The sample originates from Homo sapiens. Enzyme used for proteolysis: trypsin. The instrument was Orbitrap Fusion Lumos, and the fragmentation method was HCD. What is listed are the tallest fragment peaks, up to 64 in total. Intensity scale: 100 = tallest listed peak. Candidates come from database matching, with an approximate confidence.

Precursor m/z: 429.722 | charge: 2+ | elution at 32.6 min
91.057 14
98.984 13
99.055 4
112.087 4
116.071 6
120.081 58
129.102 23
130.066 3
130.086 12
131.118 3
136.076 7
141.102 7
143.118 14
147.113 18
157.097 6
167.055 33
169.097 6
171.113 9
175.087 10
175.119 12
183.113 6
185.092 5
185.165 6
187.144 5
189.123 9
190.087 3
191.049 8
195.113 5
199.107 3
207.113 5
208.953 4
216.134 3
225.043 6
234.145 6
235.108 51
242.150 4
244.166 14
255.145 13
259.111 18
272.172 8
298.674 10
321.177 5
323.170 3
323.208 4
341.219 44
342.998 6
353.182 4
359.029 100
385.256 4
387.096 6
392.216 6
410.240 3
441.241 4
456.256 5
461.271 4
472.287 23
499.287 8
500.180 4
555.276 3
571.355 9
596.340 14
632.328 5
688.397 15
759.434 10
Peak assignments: 147.113 [y1 +K], 244.166 [y2 +P], 341.219 [y3 +P], 499.287 [y5 +AS], 596.340 [y6 +P], 298.674 [y6++], 129.102 [y1-H2O], 130.086 [y1-NH3], 323.208 [y3-H2O], 410.240 [y4-H2O], 235.108 [a2], 353.182 [int PASP], 120.081 [imm. F]
Best match: DFPASPPK (confidence 85%); FSYSNLK (confidence 10%)
Chemical formula: C40H59N9O12
Intensity explained: 36%
Backbone bonds with an ion: 5 of 7